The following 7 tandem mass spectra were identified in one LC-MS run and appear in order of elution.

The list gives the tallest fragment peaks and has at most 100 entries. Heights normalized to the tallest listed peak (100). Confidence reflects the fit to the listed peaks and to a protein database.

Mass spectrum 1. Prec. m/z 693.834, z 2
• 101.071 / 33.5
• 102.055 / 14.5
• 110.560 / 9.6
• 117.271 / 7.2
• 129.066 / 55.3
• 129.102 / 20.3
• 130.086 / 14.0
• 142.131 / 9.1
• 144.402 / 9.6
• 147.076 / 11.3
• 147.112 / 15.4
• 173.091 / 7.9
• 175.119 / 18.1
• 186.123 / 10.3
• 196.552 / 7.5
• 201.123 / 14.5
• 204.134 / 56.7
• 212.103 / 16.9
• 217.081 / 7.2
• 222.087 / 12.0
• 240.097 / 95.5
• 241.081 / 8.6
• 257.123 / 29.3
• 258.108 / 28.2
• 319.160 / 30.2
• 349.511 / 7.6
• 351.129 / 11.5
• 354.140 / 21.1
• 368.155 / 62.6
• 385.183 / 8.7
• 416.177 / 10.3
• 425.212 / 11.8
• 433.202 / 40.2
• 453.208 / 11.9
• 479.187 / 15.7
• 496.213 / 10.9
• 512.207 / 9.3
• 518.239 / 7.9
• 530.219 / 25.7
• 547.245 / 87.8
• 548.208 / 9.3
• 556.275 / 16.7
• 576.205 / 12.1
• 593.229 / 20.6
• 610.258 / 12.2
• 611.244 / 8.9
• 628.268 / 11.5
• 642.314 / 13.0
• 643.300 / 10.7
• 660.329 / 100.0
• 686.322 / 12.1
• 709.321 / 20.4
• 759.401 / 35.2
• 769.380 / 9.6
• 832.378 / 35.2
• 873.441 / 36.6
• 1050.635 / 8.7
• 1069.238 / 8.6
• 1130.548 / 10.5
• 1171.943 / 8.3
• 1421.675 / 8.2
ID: EQQQNVLNNN[Deamidated]GK (almost certain)
Molecular formula: C55H91N19O23; Monoisotopic mass: 1385.6535 Da; From protein: La ribonucleoprotein 1B (larp1b, A0A671XEP1); Protein's organism: Sparus aurata
What each peak is: 147.112: y1, 204.134: y2, 319.160: y3, 433.202: y4, 547.245: y5, 660.329: y6, 759.401: y7, 873.441: y8, 258.108: b2, 628.268: b5, 129.102: y1-H2O, 130.086: y1-NH3, 186.123: y2-H2O, 416.177: y4-NH3, 530.219: y5-NH3, 643.300: y6-NH3, 240.097: b2-H2O, 241.081: b2-NH3, 368.155: b3-H2O, 496.213: b4-H2O, 610.258: b5-H2O, 611.244: b5-NH3, 709.321: b6-H2O, 102.055: a1, 257.123: internal QQ, 385.183: internal QQQ, 101.071: immonium Q

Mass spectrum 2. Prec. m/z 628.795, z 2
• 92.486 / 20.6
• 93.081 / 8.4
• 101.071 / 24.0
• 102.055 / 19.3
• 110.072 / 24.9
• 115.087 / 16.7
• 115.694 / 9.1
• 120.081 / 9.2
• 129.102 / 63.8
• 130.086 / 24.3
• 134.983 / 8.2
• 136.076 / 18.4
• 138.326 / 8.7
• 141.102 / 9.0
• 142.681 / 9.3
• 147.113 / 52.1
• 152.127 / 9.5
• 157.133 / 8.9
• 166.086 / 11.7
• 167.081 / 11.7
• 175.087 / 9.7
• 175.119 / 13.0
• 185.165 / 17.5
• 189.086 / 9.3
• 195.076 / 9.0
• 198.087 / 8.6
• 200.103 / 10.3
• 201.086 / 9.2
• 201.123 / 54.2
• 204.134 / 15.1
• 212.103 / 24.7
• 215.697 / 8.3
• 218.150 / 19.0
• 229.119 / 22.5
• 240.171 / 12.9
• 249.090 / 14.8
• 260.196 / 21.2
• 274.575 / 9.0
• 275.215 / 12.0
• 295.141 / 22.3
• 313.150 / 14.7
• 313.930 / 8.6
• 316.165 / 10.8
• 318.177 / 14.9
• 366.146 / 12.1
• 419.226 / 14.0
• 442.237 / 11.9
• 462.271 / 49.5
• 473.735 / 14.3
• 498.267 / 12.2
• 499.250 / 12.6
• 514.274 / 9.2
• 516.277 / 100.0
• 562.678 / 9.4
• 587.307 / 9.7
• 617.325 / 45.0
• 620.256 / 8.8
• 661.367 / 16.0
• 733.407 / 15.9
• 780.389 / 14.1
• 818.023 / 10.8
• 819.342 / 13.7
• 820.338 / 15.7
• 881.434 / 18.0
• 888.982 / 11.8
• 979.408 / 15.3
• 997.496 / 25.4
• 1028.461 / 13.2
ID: VEM[Oxidation]TYTPTNGK (almost certain)
Molecular formula: C53H85N13O20S; Monoisotopic mass: 1255.5755 Da; From protein: Isocitrate dehydrogenase [NADP] (IDH1, A0A671YFF8); Protein's organism: Sparus aurata
What each peak is: 147.113: y1, 204.134: y2, 318.177: y3, 419.226: y4, 516.277: y5, 617.325: y6, 780.389: y7, 881.434: y8, 229.119: b2, 129.102: y1-H2O, 130.086: y1-NH3, 498.267: y5-H2O, 499.250: y5-NH3, 201.123: a2, 295.141: internal PTN-H2O, 313.150: internal PTN, 102.055: immonium E, 136.076: immonium Y

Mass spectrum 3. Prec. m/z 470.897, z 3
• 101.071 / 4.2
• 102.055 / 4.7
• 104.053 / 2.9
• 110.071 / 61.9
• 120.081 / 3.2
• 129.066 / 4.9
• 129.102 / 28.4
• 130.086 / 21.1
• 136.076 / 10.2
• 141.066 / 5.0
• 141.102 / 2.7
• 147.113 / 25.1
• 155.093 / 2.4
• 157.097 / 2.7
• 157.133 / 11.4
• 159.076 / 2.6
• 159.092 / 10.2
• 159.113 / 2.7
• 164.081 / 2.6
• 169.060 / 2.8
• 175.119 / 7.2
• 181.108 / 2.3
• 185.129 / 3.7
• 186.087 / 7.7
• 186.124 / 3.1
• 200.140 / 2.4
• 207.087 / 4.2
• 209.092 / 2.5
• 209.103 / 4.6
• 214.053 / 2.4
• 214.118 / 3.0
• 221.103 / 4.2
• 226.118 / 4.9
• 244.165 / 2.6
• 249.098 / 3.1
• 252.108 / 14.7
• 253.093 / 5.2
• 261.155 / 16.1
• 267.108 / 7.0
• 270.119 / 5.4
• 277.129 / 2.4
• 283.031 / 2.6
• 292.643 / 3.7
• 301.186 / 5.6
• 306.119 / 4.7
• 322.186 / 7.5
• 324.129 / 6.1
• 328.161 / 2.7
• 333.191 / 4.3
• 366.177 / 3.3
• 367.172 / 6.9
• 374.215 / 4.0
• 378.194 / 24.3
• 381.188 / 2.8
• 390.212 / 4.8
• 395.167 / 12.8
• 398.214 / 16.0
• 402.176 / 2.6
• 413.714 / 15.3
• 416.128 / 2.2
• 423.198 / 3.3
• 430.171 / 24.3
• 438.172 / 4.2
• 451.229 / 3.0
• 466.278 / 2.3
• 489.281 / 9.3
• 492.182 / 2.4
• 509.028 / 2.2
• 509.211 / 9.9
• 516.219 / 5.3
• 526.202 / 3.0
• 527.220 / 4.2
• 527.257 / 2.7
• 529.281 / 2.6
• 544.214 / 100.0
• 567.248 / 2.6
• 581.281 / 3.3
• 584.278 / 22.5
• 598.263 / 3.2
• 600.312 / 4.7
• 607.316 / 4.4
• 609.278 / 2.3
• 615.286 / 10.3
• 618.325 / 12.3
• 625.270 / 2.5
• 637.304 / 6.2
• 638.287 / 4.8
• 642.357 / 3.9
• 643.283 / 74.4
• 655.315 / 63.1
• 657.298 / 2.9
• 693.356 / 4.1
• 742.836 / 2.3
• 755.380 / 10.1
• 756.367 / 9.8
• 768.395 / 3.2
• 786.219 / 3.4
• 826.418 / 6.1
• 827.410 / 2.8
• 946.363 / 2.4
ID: [Formyl]-TYHNVIAGEHNK (highly likely)
Molecular formula: C61H91N19O20; Monoisotopic mass: 1409.6688 Da
What each peak is: 147.113: y1, 261.155: y2, 398.214: y3, 527.257: y4, 584.278: y5, 292.643: y5 2+, 655.315: y6, 328.161: y6 2+, 768.395: y7, 430.171: b3, 544.214: b4, 643.283: b5, 756.367: b6, 827.410: b7, 129.102: y1-H2O, 130.086: y1-NH3, 381.188: y3-NH3, 567.248: y5-NH3, 637.304: y6-H2O, 638.287: y6-NH3, 526.202: b4-H2O, 625.270: b5-H2O, 102.055: a1, 402.176: a3, 516.219: a4, 615.286: a5, 101.071: internal AG-CO, 129.066: internal AG, 157.133: internal IA-CO, 185.129: internal IA, 186.124: internal NV-CO, 214.118: internal NV, 249.098: internal EH-H2O, 252.108: internal HN, 267.108: internal EH, 306.119: internal GEH-H2O, 324.129: internal GEH, 395.167: internal AGEH, 438.172: internal GEHN, 110.071: immonium H, 136.076: immonium Y

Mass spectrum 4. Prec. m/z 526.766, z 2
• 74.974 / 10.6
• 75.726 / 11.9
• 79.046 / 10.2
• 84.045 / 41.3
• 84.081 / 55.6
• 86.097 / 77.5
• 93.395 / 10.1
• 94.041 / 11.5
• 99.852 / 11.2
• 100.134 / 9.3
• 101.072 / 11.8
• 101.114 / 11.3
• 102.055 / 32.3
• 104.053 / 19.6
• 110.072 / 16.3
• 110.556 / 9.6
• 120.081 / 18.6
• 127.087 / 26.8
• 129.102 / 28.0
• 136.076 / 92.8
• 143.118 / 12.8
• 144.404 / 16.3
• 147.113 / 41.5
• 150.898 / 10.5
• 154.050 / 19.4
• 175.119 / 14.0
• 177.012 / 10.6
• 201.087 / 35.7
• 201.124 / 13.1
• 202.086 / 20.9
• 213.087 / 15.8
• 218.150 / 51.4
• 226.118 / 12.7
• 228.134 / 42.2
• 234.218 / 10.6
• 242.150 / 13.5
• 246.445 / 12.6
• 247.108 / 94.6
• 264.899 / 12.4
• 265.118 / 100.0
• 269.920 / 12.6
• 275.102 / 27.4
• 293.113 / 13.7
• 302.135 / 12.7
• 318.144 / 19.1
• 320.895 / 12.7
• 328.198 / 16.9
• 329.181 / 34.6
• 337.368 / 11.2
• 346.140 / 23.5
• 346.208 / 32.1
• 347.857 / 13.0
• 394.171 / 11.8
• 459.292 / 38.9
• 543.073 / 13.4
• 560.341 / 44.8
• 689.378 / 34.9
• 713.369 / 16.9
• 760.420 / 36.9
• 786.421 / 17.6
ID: EYAETLQAK (almost certain)
Molecular formula: C46H73N11O17; Monoisotopic mass: 1051.5186 Da; From protein: Apolipoprotein A-II (apoa2, A0A671WM58); Protein's organism: Sparus aurata
What each peak is: 147.113: y1, 218.150: y2, 346.208: y3, 459.292: y4, 560.341: y5, 689.378: y6, 760.420: y7, 293.113: b2, 129.102: y1-H2O, 201.124: y2-NH3, 328.198: y3-H2O, 329.181: y3-NH3, 275.102: b2-H2O, 346.140: b3-H2O, 102.055: a1, 265.118: a2, 201.087: internal AE, 242.150: internal LQ, 302.135: internal AET, 84.045: immonium E-H2O, 84.081: immonium K-NH3, 86.097: immonium L/I, 101.072: immonium Q, 136.076: immonium Y

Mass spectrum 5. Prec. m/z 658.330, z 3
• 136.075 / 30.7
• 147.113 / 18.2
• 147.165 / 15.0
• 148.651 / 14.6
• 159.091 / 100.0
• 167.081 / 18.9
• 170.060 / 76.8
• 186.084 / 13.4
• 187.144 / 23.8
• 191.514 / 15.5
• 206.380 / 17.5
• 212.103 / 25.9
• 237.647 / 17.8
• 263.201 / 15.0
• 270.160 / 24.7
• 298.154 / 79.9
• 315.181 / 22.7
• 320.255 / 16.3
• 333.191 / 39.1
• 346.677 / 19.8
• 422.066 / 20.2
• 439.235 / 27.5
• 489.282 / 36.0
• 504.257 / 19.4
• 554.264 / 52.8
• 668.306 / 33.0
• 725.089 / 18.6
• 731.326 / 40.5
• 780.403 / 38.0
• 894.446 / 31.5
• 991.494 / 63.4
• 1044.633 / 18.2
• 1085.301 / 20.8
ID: WKPPMIDNPNYQGVWK (highly likely)
Molecular formula: C93H133N23O23S; Monoisotopic mass: 1971.9665 Da; From protein: Calnexin (CANX, A0A671UDM8); Protein's organism: Sparus aurata
What each peak is: 147.113: y1, 333.191: y2, 489.282: y4, 780.403: y6, 894.446: y7, 991.494: y8, 315.181: b2, 298.154: b2-NH3, 212.103: internal NP, 439.235: internal PPMI, 554.264: internal PPMID, 668.306: internal PPMIDN, 136.075: immonium Y, 159.091: immonium W

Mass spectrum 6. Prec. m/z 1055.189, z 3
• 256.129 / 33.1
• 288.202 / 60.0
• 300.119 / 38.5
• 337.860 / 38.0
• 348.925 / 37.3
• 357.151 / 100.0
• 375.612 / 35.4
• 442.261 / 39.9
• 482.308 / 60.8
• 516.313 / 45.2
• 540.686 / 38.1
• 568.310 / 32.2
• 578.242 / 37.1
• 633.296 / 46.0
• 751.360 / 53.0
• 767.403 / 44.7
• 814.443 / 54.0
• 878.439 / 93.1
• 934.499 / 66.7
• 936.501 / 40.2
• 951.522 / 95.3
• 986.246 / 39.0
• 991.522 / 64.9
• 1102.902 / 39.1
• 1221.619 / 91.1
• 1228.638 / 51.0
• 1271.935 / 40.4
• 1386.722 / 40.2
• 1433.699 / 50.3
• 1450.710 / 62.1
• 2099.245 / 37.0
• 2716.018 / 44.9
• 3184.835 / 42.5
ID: NNQPTLVAIPDSSVEFGTATEISQM[Oxidation]DIIR as its M+1 isotope (highly likely)
Molecular formula: C135H220N36O49S; Monoisotopic mass: 3161.5551 Da; From protein: Metalloendopeptidase (LOC115586110, A0A671XG76); Protein's organism: Sparus aurata
What each peak is: 288.202: y2, 516.313: y4, 878.439: y7, 991.522: y8, 1221.619: y10, 1450.710: y13, 357.151: b3, 767.403: b7, 951.522: b9, 814.443: y7-CH4SO, 1386.722: y13-CH4SO, 1433.699: y13-NH3, 934.499: b9-NH3, 300.119: internal PDS

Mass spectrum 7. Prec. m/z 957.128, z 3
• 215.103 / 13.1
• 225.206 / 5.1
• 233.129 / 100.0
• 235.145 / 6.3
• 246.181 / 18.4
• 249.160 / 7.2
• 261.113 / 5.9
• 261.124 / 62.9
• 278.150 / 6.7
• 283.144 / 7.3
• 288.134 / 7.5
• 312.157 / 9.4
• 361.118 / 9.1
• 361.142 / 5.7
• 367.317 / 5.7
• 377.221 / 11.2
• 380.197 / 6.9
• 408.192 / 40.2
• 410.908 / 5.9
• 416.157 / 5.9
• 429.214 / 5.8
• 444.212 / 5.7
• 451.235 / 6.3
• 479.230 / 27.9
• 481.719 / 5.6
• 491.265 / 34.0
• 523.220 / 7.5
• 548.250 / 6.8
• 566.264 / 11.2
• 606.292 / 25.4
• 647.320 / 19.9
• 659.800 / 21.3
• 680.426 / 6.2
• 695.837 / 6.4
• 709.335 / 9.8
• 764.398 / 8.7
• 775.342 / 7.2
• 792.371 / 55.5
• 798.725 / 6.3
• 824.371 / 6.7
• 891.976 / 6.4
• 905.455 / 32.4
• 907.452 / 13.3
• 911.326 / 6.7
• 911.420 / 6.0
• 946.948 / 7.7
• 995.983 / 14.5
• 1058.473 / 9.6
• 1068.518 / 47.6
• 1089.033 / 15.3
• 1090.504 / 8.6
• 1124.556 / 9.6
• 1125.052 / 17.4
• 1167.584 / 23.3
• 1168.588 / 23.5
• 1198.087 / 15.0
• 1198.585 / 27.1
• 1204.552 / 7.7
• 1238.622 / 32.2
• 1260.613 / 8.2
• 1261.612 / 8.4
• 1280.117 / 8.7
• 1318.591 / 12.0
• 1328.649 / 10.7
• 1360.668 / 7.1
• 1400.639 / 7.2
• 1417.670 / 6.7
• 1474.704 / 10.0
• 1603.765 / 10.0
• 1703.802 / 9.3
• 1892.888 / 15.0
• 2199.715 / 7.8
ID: DVPYFASVVSTTENVAVYIWDNMVK with a sodium ion in place of a proton (+21.982 Da); the site is not settled (highly likely)
From protein: 6-pyruvoyl tetrahydrobiopterin synthase (PTS, A0A671V752); Protein's organism: Sparus aurata
What each peak is: 246.181: y2, 377.221: y3, 491.265: y4, 606.292: y5, 792.371: y6, 905.455: y7, 1068.518: y8, 1167.584: y9, 1238.622: y10, 1703.802: y14, 995.983: y17 2+, 1089.033: y19 2+, 1124.556: y20 2+, 1198.087: y21 2+, 215.103: b2, 312.157: b3, 775.342: y6-NH3, 1400.639: b13-H2O, 361.118: internal DNM, 408.192: internal PYF, 416.157: internal WDN, 479.230: internal PYFA, 566.264: internal PYFAS, 1125.052: y20 2+ M+1, 1168.588: y9 M+1, 1198.585: y21 2+ M+1

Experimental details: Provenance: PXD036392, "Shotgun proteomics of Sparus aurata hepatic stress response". Sample species: Sparus aurata. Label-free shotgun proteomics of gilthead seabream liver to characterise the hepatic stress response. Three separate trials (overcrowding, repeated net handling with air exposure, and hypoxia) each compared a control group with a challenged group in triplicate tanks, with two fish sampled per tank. Digested with trypsin. MS instrument: Q Exactive.